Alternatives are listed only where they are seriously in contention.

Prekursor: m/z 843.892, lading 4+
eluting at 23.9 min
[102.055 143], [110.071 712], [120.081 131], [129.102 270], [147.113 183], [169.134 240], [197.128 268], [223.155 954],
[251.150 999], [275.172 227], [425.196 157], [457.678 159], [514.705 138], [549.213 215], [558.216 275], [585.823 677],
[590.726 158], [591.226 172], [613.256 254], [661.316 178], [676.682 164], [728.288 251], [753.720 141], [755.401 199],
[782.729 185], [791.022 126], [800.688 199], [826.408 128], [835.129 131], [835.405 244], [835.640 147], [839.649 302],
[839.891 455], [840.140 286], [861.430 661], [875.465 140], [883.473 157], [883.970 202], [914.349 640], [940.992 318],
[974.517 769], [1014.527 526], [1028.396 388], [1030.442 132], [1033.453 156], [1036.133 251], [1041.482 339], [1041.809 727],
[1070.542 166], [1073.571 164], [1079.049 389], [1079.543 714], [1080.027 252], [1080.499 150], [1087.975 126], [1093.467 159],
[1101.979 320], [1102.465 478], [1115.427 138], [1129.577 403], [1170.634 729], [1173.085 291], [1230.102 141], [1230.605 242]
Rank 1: HIC[+71.0371]GMDDANSTEFDQKTTHPVISLQEEQK
Match confidence: good
Molecular formula: C141H222N40O52S2
Monoisotopic mass: 3371.5398 Da
Matched intensity: 79%
Cleavages seen: 19 of 28
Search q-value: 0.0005
From protein: CTP synthase (pyrG, B2ULX0)
Residues: 394-422
Stretches of unproven order: H1-I2, G4-M5, D7-A8, Q15-K16, T17-H19, S23-L24, Q25-E27
Interpreted peaks:
* 251.150 = b2
* 223.155 = a2
* 974.517 = y8
* 1170.634 = y10
* 1041.809 = y27+++ 13C
* 1079.543 = y18++ 13C
* 110.071 = imm(H)
* 585.823 = y10++
* 861.430 = y7
* 914.349 = b8
* 1014.527 = y17++
* 1129.577 = y19++
* 1079.049 = y18++
* 1028.396 = b9
* 1041.482 = y27+++
* 1101.979 = b19++
* 940.992 = y16++
* 839.649 = precursor-NH3++++
* 1173.085 = y20++
* 558.216 = b10++
* 129.102 = y1-H2O
* 197.128 = int. PV
* 613.256 = b5
* 728.288 = b6
* 1230.605 = y21++ 13C
* 169.134 = int. PV-CO
* 275.172 = y2
* 549.213 = b10-H2O++
* 883.970 = y15++ 13C
* 755.401 = y13++
* 147.113 = y1
* 661.316 = y5
* 1070.542 = y18-NH3++
* 676.682 = y17+++
* 1073.571 = y9
* 457.678 = b8++
* 883.473 = y15++
* 425.196 = b3
* 102.055 = imm(E)
* 1230.102 = y21++
* 1115.427 = b10
* 514.705 = b9++
* 120.081 = imm(F)

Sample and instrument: Material from Akkermansia muciniphila ATCC BAA-835 was analysed. Recorded for this sample: strain: MucT (ATCC BAA-835); material: cells; medium: basal medium; treatment: vehicle control; time: 12 h. Digestion was done with trypsin. The mass spectrometer used was Orbitrap Exploris 480, with HCD as the fragmentation method.